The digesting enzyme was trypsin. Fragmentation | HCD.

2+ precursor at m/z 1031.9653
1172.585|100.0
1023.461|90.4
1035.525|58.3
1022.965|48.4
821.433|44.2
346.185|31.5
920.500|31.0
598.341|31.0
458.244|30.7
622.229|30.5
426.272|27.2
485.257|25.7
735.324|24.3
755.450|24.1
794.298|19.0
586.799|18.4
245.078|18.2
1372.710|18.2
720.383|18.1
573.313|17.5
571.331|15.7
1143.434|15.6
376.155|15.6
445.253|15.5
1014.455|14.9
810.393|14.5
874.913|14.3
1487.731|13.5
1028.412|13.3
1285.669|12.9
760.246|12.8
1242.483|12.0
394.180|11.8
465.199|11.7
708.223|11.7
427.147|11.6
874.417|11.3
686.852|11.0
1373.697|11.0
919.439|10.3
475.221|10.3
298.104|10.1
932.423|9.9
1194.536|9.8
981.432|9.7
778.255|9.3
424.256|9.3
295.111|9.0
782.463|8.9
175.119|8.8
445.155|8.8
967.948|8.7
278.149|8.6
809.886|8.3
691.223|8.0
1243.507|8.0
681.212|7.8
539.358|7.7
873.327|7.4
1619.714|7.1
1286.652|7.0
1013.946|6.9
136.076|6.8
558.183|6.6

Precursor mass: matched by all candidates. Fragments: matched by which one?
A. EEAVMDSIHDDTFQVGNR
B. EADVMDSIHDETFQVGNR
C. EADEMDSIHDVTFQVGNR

C, sequence EADEMDSIHDVTFQVGNR. For the b and y ions, the match counts are 7 for A, 8 for B and 22 for C.

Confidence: almost certain
Labelled peaks:
- y1, 175.119
- y3, 346.185
- y4, 445.253
- y5, 573.313
- y6, 720.383
- y7, 821.433
- y8, 920.500
- y9, 1035.525
- y10, 1172.585
- y10++, 586.799
- y11, 1285.669
- y12, 1372.710
- y12++, 686.852
- y13, 1487.731
- y14++, 809.886
- y15++, 874.417
- b4, 445.155
- b6, 691.223
- b7, 778.255
- b9, 1028.412
- b10, 1143.434
- b11, 1242.483
- b3-H2O, 298.104
- b4-H2O, 427.147
- b5-H2O, 558.183
- b7-H2O, 760.246
- b8-H2O, 873.327
- parent-H2O++, 1022.965
- parent-NH3++, 1023.461
- internal DE, 245.078
- y14++ isotope, 810.393
- y15++ isotope, 874.913